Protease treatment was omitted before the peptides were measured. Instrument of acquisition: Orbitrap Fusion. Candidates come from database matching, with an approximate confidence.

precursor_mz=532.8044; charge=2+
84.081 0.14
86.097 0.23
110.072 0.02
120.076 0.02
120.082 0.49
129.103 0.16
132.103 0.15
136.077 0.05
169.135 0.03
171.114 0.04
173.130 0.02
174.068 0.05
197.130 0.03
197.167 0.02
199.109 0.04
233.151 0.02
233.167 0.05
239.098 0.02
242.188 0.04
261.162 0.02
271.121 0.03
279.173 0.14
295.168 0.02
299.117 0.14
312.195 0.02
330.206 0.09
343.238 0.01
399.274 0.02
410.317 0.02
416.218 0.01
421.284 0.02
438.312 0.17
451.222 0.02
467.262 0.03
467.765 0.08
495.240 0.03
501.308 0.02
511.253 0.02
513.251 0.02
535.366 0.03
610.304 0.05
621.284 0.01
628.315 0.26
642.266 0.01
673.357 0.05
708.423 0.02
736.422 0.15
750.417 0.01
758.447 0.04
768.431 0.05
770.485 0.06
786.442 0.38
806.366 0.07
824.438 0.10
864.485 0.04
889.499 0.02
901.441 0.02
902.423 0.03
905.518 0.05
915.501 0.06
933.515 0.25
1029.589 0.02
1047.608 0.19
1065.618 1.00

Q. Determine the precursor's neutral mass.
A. The calculation (m/z − 1.00728) × 2 returns 1063.594 Da.

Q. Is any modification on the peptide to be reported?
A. No modifications to list.

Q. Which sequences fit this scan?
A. KTLGTDGLFL, very likely; else KSLEASGLFI, long shot

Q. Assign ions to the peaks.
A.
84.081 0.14 [imm. K-NH3]
86.097 0.23 [imm. L/I]
110.072 0.02 [unassigned]
120.076 0.02 [unassigned]
120.082 0.49 [imm. F]
129.103 0.16 [unassigned]
132.103 0.15 [y1]
136.077 0.05 [unassigned]
169.135 0.03 [unassigned]
171.114 0.04 [unassigned]
173.130 0.02 [unassigned]
174.068 0.05 [unassigned]
197.130 0.03 [unassigned]
197.167 0.02 [unassigned]
199.109 0.04 [unassigned]
233.151 0.02 [unassigned]
233.167 0.05 [unassigned]
239.098 0.02 [unassigned]
242.188 0.04 [unassigned]
261.162 0.02 [y2-H2O]
271.121 0.03 [unassigned]
279.173 0.14 [y2]
295.168 0.02 [unassigned]
299.117 0.14 [unassigned]
312.195 0.02 [unassigned]
330.206 0.09 [unassigned]
343.238 0.01 [b3]
399.274 0.02 [unassigned]
410.317 0.02 [unassigned]
416.218 0.01 [unassigned]
421.284 0.02 [unassigned]
438.312 0.17 [unassigned]
451.222 0.02 [unassigned]
467.262 0.03 [b9²⁺]
467.765 0.08 [unassigned]
495.240 0.03 [unassigned]
501.308 0.02 [b5]
511.253 0.02 [unassigned]
513.251 0.02 [unassigned]
535.366 0.03 [unassigned]
610.304 0.05 [unassigned]
621.284 0.01 [unassigned]
628.315 0.26 [unassigned]
642.266 0.01 [unassigned]
673.357 0.05 [b7]
708.423 0.02 [unassigned]
736.422 0.15 [unassigned]
750.417 0.01 [unassigned]
758.447 0.04 [a8]
768.431 0.05 [b8-H2O]
770.485 0.06 [unassigned]
786.442 0.38 [b8]
806.366 0.07 [unassigned]
824.438 0.10 [unassigned]
864.485 0.04 [unassigned]
889.499 0.02 [unassigned]
901.441 0.02 [unassigned]
902.423 0.03 [unassigned]
905.518 0.05 [a9]
915.501 0.06 [b9-H2O]
933.515 0.25 [b9]
1029.589 0.02 [unassigned]
1047.608 0.19 [unassigned]
1065.618 1.00 [unassigned]

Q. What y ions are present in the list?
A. y1 and y2.